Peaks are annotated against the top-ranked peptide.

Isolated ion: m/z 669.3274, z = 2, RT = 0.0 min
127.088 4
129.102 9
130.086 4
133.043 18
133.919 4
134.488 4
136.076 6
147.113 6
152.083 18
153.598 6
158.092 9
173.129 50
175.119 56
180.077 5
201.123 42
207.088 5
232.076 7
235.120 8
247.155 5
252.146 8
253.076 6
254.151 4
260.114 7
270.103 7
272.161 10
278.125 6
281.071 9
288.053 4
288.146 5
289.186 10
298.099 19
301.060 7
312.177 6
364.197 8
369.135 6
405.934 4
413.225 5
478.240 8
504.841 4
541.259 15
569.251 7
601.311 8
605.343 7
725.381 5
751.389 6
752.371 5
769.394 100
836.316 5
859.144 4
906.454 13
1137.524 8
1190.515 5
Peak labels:
- 133.043: immonium C(cam)
- 158.092: y1-NH3
- 173.129: a2
- 175.119: y1
- 201.123: b2
- 232.076: int(AC[+57.0215])
- 235.120: int(HP)
- 254.151: b3-H2O
- 270.103: int(C[+57.0215]H-CO)
- 272.161: b3
- 298.099: int(C[+57.0215]H)
- 312.177: y2
- 369.135: int(AC[+57.0215]H)
- 413.225: y3
- 541.259: a5
- 569.251: b5
- 601.311: y5
- 751.389: y7-H2O
- 752.371: y7-NH3
- 769.394: y7
- 906.454: y8
- 1137.524: y10
Possible identities:
1) SLAC[+57.0215]HPASTTHR (90%)
Mods: carbamidomethylation on C4; Share of listed intensity explained: 68%; Bond coverage: 8 of 11; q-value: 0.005; Precursor neutral mass: 1336.640 Da

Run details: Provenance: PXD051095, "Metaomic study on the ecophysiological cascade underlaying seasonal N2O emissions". Experimental condition: organism: wastewater treatment plant microbial community; extract: total protein, tryptic peptides. The proteins had been digested by trypsin. Fragment spectra were generated by HCD and measured on Q Exactive Plus.